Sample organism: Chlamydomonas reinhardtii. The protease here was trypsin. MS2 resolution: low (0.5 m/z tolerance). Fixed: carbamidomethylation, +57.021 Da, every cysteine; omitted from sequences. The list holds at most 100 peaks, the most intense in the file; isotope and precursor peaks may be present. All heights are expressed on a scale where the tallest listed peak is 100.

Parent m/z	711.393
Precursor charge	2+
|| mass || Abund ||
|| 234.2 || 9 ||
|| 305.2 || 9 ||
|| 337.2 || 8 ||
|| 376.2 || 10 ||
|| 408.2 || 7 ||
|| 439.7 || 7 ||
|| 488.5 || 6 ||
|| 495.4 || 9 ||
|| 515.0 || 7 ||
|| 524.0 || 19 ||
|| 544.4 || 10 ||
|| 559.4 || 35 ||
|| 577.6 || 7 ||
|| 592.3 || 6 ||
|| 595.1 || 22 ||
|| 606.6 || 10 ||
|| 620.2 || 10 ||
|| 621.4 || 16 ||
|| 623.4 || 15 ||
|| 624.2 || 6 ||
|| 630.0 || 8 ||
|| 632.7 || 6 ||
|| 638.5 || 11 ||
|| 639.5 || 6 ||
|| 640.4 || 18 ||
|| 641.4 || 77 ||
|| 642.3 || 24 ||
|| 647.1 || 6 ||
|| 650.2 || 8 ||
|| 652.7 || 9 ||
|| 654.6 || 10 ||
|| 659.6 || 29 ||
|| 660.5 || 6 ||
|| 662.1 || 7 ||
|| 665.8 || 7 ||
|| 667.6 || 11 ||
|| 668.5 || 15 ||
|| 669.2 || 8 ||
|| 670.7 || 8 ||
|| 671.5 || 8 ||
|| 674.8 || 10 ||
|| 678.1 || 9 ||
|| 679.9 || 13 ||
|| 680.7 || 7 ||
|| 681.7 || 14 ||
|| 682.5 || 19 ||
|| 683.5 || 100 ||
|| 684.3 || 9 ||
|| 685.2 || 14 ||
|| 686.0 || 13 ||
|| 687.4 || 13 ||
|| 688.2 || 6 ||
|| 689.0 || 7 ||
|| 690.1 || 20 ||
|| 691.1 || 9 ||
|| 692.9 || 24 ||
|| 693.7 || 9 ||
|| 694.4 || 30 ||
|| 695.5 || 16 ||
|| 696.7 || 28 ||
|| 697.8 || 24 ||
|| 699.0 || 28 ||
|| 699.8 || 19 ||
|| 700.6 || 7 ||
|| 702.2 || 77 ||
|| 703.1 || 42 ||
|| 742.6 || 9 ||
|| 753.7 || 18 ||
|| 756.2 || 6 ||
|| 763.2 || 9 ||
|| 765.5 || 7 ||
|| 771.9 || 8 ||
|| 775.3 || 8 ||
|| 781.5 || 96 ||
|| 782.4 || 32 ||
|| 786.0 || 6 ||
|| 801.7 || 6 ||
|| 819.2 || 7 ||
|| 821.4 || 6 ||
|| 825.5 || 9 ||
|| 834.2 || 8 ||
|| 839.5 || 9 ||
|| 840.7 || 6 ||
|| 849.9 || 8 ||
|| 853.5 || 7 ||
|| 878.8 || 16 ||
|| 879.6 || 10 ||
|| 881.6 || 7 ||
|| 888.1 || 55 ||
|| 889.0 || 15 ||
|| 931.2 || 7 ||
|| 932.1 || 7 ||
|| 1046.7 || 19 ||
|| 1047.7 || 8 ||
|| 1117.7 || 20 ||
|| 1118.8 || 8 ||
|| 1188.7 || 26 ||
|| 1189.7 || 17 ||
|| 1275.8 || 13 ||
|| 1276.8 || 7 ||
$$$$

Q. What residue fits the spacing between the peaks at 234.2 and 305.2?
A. Gap 71.0: alanine (A), residue mass 71.0.

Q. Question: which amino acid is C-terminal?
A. Lysine [K].

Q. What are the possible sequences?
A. RPGQASLAPPAAASK - 0.99

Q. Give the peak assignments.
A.
m/z 234.2: y2
m/z 305.2: y3
m/z 376.2: y4
m/z 544.4: y6
m/z 559.4: b12 2+
m/z 623.4: y7-H2O
m/z 624.2: y7-H2O iso1
m/z 641.4: y7
m/z 642.3: y7 iso1
m/z 682.5: a7
m/z 702.2: p-H2O 2+
m/z 781.5: b8
m/z 782.4: b8 iso1
m/z 825.5: y9
m/z 1046.7: b11
m/z 1047.7: b11 iso1
m/z 1117.7: b12
m/z 1118.8: b12 iso1
m/z 1188.7: b13
m/z 1189.7: b13 iso1
m/z 1275.8: b14
m/z 1276.8: b14 iso1

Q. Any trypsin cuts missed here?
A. No missed sites.